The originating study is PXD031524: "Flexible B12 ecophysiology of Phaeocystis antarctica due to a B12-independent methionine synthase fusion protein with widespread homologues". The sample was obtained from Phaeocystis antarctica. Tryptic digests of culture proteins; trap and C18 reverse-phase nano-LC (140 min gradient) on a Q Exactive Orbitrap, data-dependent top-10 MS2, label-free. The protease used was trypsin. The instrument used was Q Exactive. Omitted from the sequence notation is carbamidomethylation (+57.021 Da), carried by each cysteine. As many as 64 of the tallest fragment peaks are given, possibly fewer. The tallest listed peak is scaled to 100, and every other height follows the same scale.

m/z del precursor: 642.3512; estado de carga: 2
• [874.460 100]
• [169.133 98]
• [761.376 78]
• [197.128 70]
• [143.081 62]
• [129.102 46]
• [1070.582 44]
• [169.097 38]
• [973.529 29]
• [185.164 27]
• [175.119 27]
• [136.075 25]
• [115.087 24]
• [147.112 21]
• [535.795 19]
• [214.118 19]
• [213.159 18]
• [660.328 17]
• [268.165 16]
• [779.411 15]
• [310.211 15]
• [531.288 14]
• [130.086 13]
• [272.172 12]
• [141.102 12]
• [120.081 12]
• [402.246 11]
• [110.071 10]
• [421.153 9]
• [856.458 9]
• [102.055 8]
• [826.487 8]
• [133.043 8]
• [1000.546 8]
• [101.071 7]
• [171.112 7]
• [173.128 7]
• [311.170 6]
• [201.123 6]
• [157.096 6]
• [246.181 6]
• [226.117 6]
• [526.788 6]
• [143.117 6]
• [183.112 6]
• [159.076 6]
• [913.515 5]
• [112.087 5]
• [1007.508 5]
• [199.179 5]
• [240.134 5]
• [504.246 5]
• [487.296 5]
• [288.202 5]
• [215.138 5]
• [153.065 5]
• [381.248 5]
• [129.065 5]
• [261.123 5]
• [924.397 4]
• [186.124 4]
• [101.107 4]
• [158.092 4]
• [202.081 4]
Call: AAAPVLTEENLR
Match probability: 0.99
PTMs: none
Chemical formula: C55H94N16O19
Precursor mass error: -0.2 ppm
Protein match: 1-deoxy-D-xylulose 5-phosphate reductoisomerase, apicoplastic (PANT1444_LOCUS19173, A0A7S0I114)
Species: Phaeocystis antarctica
Residues the ladder does not order: none
Ions assigned:
immonium E	102.055
immonium R-17	112.087
a2	115.087
int. AP-28	141.102
b2	143.081
y1-17	158.092
int. AP	169.097
int. PV-28	169.133
y1	175.119
int. VL-28	185.164
a3	186.124
int. PV	197.128
int. VL	213.159
b3	214.118
int. LT	215.138
int. AAP	240.134
int. APV	268.165
y2	288.202
int. PVL	310.211
b4	311.170
int. APVL	381.248
y3	402.246
y9-18^2+	526.788
y4	531.288
y9^2+	535.795
y5	660.328
y6	761.376
y7-18	856.458
y7	874.460
y8	973.529
y9	1070.582